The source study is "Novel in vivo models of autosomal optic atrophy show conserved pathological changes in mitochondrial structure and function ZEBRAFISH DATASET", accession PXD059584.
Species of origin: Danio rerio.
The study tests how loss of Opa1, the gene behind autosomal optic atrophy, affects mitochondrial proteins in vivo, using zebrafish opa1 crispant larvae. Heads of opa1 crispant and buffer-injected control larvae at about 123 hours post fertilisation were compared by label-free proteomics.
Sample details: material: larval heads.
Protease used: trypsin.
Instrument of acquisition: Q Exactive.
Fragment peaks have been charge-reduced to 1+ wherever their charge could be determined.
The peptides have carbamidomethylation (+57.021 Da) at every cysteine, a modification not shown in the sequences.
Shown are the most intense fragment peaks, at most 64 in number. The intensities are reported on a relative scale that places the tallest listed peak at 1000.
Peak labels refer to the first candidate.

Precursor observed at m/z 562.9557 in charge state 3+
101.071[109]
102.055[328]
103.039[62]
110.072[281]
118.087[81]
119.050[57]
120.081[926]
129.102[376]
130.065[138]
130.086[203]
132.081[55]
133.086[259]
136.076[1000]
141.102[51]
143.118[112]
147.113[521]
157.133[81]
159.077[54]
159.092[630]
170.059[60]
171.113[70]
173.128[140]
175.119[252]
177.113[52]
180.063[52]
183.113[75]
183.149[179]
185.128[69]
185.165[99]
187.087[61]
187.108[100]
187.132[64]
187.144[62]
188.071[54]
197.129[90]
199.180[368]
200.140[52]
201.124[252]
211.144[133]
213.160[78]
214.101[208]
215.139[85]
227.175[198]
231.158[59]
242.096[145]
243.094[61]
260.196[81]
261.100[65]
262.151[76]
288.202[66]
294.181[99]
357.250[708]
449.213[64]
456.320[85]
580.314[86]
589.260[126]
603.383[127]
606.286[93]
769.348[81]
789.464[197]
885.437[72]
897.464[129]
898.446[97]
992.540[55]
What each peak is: 147.113: y1; 260.196: y2; 357.250: y3; 456.320: y4; 603.383: y5; 789.464: y6; 606.286: b5; 769.348: b6; 129.102: y1-H2O; 130.086: y1-NH3; 589.260: b5-NH3; 183.149: internal PI-CO; 197.129: internal VP; 211.144: internal PI; 102.055: E immonium; 120.081: F immonium; 136.076: Y immonium; 159.092: W immonium
Peptide: KSEFNYEWFVPIK, probability 99%
Chemical formula: C83H115N17O21
Precursor error: -0.0 ppm
Intensity explained: 55%
Bonds covered: 8 of 12
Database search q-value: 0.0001
Source protein: Aminopeptidase (anpepa, E7F123)
Residues: 570-582
Organism: Danio rerio
Observed mass: 1685.845 Da
Order not shown by the fragments: K1-N5